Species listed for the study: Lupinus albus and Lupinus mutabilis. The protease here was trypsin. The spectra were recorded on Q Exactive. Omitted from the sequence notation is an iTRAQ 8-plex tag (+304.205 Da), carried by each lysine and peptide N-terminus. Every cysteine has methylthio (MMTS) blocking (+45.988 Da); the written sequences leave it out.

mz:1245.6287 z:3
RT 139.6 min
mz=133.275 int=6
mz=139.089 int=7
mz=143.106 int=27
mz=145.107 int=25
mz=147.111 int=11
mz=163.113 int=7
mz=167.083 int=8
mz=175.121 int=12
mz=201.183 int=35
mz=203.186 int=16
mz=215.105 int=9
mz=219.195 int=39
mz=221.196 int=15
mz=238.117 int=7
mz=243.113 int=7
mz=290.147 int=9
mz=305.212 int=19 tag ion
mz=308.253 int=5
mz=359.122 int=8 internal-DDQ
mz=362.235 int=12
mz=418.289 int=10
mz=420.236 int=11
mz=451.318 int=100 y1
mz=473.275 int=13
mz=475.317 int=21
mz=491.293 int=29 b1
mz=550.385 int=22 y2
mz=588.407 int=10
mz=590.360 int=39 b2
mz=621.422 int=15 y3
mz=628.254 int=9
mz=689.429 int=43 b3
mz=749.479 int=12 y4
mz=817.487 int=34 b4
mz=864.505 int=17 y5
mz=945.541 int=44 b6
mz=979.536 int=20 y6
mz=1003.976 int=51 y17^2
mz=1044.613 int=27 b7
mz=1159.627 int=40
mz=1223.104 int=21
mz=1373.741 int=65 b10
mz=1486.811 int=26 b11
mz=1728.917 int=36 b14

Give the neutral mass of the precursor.
3733.864 Da [(m/z − 1.00728) × 3].

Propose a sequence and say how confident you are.
WVVQGAVDVDIGANPSAEGGEDEGVDDQAVK, almost certain, 99%